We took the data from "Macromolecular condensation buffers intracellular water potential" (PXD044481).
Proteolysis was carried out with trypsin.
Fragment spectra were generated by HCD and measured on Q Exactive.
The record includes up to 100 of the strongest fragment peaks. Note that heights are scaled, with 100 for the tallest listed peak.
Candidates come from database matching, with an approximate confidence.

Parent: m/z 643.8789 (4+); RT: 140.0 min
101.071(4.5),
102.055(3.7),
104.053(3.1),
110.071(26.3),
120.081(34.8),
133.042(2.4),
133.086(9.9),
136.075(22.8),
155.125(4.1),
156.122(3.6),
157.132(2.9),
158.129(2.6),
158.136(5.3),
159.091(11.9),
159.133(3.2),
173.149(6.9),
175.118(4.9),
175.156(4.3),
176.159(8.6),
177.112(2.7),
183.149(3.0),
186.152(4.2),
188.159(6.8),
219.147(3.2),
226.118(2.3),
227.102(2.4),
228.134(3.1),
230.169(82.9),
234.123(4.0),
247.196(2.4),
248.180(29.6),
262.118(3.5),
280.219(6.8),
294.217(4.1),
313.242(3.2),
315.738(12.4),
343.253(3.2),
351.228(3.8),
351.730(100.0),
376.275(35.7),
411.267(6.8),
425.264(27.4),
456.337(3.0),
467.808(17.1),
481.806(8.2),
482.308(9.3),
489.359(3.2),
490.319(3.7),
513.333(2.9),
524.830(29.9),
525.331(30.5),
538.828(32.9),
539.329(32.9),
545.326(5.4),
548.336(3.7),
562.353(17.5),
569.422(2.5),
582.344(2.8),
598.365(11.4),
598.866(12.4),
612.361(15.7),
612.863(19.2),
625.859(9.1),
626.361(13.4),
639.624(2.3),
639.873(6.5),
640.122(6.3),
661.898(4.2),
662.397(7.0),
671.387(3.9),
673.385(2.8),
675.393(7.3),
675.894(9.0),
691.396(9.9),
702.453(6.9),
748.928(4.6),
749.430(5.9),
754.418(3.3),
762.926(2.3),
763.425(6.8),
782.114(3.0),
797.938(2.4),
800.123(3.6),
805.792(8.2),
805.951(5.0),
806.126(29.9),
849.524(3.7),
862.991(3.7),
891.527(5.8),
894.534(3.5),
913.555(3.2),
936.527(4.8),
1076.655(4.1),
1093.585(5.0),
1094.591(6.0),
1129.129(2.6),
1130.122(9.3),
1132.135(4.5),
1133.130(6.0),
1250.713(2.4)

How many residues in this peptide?
A total of 13 residues.

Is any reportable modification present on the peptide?
Yes, list a TMT 6/10/11-plex tag on the N-terminus, a TMT 6/10/11-plex tag on K1, a TMT 6/10/11-plex tag on K10 and a TMT 6/10/11-plex tag on K13.

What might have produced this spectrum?
1. [TMT6plex]-K[TMT6plex]DFINFVSDK[TMT6plex]EWK[TMT6plex] 99%

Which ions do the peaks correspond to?
- y(1)+, 376.275
- y(2)+, 562.353
- y(3)+, 691.396
- y(4)++, 524.830
- y(5)++, 582.344
- y(6)+, 1250.713
- y(6)++, 625.859
- y(7)++, 675.393
- y(8)++, 748.928
- y(9)++, 805.951
- b(1)++, 294.217
- b(2)+, 702.453
- b(2)++, 351.730
- b(3)+, 849.524
- b(3)++, 425.264
- b(4)++, 481.806
- b(5)+, 1076.655
- b(5)++, 538.828
- b(6)++, 612.361
- b(7)++, 661.898
- b(9)++, 762.926
- y(2)-NH3+, 545.326
- y(3)-H2O+, 673.385
- b(9)-NH3++, 754.418
- parent-NH3++++, 639.624
- imm(E), 102.055
- imm(F), 120.081
- imm(W), 159.091
- whole tag, 230.169
- b(4)++ M+1, 482.308
- y(4)++ M+1, 525.331
- b(5)++ M+1, 539.329
- b(6)++ M+1, 612.863
- y(6)++ M+1, 626.361
- parent-NH3++++ M+1, 639.873
- parent-NH3++++ M+2, 640.122
- y(7)++ M+1, 675.894
- y(8)++ M+1, 749.430

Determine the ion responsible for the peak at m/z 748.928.
At m/z 748.928 the ion is y(8)++, which denotes the last 8 residues (FVSDKEWK), charge 2+.

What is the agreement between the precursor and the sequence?
Compared with the calculated m/z (643.8791), the error amounts to -0.3 ppm.

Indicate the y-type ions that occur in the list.
y1, y2, y3, y4, y5, y6, y7, y8 and y9.